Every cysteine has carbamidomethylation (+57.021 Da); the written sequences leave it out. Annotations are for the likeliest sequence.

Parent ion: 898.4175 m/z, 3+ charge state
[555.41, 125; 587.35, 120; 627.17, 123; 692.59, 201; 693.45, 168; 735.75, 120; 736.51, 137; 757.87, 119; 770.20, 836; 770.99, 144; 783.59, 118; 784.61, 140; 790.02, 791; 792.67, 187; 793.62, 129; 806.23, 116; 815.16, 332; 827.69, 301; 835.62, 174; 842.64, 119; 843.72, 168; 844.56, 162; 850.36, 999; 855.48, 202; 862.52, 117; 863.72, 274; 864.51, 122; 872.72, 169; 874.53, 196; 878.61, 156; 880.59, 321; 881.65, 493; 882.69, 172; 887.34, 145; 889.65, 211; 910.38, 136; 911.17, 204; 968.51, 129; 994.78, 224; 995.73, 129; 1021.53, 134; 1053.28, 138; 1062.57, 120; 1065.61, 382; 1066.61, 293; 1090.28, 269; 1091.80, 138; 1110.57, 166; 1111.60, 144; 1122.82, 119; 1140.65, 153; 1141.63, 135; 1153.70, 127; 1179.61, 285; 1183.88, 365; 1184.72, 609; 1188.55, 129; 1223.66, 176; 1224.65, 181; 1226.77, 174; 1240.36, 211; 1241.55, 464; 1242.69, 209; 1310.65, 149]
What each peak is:
b12(2+) or y6	692.59
b13(2+)	757.87
y13(2+)	792.67
b14(2+)	815.16
y7	855.48
b15(2+)	863.72
b8	910.38
y8	968.51
y9	1065.61
y9 13C	1066.61
b10	1110.57
b10 13C	1111.60
b19(2+)	1122.82
y10	1179.61
b11	1223.66
y11	1310.65
Interpretation: LLNDHDSDTVICMNPLYEIESSK (high)
Elemental formula: C114H181N29O42S2; Intensity explained: 23%; Order not shown by the fragments: L1-D8, T9-V10, Y17-I19, E20-K23

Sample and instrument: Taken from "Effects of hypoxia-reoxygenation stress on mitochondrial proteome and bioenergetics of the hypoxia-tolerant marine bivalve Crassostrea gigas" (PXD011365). The material is from Magallana gigas. The sample: material: gill mitochondria; extract: phosphoprotein-enriched mitochondrial proteins. The proteins underwent trypsin digestion. Fragment masses are of low resolution, good to about 0.5 m/z.